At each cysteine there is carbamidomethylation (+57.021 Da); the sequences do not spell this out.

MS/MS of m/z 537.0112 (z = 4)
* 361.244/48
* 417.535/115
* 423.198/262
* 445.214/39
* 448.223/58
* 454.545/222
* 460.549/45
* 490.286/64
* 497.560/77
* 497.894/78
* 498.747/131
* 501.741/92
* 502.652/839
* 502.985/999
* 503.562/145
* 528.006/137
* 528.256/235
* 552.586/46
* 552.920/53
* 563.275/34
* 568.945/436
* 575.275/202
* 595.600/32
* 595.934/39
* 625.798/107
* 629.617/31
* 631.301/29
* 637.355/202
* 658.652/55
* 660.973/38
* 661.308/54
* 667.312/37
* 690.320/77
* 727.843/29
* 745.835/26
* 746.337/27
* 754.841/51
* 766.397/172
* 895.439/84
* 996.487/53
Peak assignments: 361.244 y3+; 417.535 b12+++; 423.198 b4+; 448.223 y7++; 460.549 b13+++; 490.286 y4+; 498.747 y8++; 501.741 b10++; 503.562 b14+++; 552.586 b15+++; 552.920 b15+++ isotope; 563.275 y9-H2O++; 575.275 b11++; 595.600 b16+++; 595.934 b16+++ isotope; 625.798 b12++; 637.355 y5+; 690.320 b13++; 727.843 y13-H2O++; 745.835 b14-H2O++; 746.337 b14-H2O++ isotope; 754.841 b14++; 766.397 y6+; 895.439 y7+; 996.487 y8+
Candidates, best first: {"HVADLHASNGFTEEFETLK": "probable"}
PTMs: none | Molecular formula: C95H141N25O32 | Error: -0.8 ppm | Matched intensity: 40% | Bond coverage: 8 of 18 | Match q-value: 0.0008 | Source protein: Receptor-type tyrosine-protein phosphatase zeta (Ptprz1, B9EKR1) | Position in protein: 1704-1722 | Organism: Mus musculus | Neutral mass: 2144.016 Da

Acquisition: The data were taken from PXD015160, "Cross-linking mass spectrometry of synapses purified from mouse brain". This one is from Mus musculus. Experimental condition: material: hippocampal synaptosomes; treatment: DSSO cross-linking. Peptides were produced with trypsin as the protease. Fragmentation: CID; instrument: LTQ Orbitrap.